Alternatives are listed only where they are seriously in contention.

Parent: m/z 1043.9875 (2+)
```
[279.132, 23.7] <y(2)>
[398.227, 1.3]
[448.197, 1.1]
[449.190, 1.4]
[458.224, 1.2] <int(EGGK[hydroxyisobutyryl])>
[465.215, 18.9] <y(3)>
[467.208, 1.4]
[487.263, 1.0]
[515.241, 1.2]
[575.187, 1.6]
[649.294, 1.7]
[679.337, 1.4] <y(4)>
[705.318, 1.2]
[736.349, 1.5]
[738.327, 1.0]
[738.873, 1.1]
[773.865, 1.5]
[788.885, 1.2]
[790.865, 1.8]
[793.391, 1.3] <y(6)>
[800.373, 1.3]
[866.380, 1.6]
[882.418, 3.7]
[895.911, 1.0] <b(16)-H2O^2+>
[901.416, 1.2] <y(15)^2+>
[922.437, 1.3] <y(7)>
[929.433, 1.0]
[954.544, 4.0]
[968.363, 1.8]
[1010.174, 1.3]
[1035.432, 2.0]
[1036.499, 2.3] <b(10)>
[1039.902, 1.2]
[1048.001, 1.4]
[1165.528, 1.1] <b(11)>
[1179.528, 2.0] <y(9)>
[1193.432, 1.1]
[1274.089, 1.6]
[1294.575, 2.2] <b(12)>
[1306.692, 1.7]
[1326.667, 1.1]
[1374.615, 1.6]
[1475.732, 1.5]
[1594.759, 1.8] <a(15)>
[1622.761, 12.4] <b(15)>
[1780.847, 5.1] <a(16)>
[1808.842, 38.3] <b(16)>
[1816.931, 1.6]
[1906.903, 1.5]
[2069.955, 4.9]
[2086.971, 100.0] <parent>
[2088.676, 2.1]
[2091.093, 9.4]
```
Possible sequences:
  GVEVTVGHEQEEGGK[hydroxyisobutyryl]WPY (confidence 40%)
Observed mass: 2085.960 Da

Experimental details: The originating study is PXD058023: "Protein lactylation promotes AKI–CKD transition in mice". Source organism: Mus musculus. The sample: material: kidney. The sample was digested using trypsin. Acquisition was done on timsTOF Pro. Fragments with a clear isotope pattern were recalculated as singly charged ions.